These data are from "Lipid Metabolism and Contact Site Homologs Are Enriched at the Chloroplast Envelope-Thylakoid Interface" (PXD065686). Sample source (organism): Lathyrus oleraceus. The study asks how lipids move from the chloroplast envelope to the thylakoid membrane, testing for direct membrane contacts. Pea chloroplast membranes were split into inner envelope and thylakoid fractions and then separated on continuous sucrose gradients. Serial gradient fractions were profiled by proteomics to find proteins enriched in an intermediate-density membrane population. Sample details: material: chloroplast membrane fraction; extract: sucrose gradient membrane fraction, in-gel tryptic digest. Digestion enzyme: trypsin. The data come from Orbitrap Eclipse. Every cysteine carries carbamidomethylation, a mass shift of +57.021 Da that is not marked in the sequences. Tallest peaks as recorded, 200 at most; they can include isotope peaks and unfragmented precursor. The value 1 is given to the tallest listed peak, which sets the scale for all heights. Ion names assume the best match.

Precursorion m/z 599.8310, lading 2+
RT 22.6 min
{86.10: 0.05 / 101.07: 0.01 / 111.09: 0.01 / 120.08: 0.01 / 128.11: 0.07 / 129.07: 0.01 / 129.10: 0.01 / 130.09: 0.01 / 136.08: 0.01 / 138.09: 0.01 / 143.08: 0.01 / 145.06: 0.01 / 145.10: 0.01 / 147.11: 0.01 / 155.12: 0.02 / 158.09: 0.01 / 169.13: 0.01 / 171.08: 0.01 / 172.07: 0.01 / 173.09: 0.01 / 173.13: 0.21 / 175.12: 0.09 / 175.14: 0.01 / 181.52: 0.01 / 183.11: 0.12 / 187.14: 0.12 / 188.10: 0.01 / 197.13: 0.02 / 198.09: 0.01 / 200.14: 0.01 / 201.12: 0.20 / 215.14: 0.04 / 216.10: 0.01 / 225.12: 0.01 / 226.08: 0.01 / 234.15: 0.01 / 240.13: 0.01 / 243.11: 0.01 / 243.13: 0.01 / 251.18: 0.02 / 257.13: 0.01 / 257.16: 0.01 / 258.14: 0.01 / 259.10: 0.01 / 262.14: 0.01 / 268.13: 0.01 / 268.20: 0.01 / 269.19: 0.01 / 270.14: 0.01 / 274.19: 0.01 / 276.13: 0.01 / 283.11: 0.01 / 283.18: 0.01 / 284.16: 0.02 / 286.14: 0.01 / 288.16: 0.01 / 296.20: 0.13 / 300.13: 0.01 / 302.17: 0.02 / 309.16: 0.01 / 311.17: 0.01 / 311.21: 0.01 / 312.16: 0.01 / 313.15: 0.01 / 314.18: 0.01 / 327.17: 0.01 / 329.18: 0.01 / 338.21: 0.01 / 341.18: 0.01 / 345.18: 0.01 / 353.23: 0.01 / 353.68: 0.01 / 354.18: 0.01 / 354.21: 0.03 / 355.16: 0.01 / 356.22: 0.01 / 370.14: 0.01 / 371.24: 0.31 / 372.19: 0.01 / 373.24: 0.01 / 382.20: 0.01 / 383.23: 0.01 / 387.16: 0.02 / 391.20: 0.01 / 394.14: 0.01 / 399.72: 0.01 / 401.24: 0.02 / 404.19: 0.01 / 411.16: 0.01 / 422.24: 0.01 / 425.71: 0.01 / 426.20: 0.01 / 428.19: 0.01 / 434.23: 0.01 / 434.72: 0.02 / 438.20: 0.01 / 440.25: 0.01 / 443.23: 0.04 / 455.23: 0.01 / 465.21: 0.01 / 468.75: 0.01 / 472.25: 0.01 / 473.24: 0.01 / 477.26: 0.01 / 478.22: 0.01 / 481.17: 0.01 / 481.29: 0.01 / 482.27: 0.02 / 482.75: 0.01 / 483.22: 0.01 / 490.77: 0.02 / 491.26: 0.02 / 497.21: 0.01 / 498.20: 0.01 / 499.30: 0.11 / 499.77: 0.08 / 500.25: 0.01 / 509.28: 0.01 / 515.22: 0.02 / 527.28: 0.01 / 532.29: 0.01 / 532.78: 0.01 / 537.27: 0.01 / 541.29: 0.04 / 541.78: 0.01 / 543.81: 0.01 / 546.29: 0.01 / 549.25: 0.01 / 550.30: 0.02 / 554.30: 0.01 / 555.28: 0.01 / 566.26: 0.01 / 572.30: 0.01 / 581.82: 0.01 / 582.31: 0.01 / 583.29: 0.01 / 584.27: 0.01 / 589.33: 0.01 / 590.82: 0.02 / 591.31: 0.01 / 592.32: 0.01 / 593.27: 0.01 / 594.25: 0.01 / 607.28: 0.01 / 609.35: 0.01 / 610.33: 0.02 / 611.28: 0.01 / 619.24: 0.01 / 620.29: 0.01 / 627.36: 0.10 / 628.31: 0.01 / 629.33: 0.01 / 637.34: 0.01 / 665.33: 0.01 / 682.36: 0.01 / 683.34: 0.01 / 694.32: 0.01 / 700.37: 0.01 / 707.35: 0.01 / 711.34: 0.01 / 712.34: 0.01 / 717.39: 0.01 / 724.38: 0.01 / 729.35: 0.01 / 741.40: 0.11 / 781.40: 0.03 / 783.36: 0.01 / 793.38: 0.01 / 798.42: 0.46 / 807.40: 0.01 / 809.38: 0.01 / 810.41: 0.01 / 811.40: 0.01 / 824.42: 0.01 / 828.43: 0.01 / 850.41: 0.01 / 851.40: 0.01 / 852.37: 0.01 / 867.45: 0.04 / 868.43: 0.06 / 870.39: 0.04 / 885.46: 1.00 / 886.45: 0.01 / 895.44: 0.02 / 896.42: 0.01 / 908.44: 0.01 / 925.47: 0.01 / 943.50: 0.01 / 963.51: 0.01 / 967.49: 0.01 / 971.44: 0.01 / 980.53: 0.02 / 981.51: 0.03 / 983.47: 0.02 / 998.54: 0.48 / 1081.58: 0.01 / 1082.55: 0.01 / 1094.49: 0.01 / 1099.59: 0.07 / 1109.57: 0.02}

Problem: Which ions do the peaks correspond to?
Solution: y8 = 885.46; y9 = 998.54; y7 = 798.42; y3 = 371.24; a2 = 173.13; b2 = 201.12; b3-H2O = 296.20; int. TL-CO = 187.14; b2-H2O = 183.11; y4 = 499.30; y6 = 741.40; y5 = 627.36; y1 = 175.12; y9++ = 499.77; y10 = 1099.59; y8-NH3 = 868.43; imm(L/I) = 86.10; int. TL = 215.14; y8++ = 443.23; y10-H2O++ = 541.29; y8-H2O = 867.45; y7-NH3 = 781.40; y3-NH3 = 354.21; y9-NH3 = 981.51; y9-H2O++ = 490.77; b4 = 401.24; y10++ = 550.30; int. TLS = 302.17; y9-H2O = 980.53; y4-NH3 = 482.27; parent-H2O++ = 590.82; y9-NH3++ = 491.26; y5-NH3 = 610.33; y8-NH3++ = 434.72; int. TLS-H2O = 284.16; int. PV = 197.13; int. SGNQ = 387.16; y6-NH3 = 724.38; y4-H2O = 481.29; y2 = 274.19; b4-H2O = 383.23; b7 = 700.37; int. LSG-H2O = 240.13; y10-H2O = 1081.58; b7-H2O = 682.36; y8-H2O++ = 434.23; int. LSGN = 372.19; b6 = 572.30; b8-NH3 = 811.40; b6-NH3 = 555.28; y10-NH3++ = 541.78; int. SGN = 259.10; a4 = 373.24; b8 = 828.43; int. PV-CO = 169.13; b7-NH3 = 683.34; b6-H2O = 554.30; b8-H2O = 810.41; int. QQ = 257.13; imm(Q) = 101.07; y10-NH3 = 1082.55; y3-H2O = 353.23; int. GNQ = 300.13; y2-NH3 = 257.16; int. NQ = 243.11; y7++ = 399.72; b5-H2O = 440.25; int. GNQQ = 428.19; int. LSG = 258.14; y1-NH3 = 158.09; int. QQP = 354.18; int. SG = 145.06; b9 = 925.47; y7-NH3++ = 391.20; int. GN = 172.07; b9-NH3 = 908.44

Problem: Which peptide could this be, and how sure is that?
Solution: VTLSGNQQPVR
Probability: 99%
Another precursor seems to contribute: NTLSYAADESK (2+, m/z 599.78): y1 = 147.11; b2 = 216.10; y2 = 234.15; b3 = 329.18; y4 = 478.22; y5 = 549.25; y6 = 620.29; y7 = 783.36; y8 = 870.39; y9 = 983.47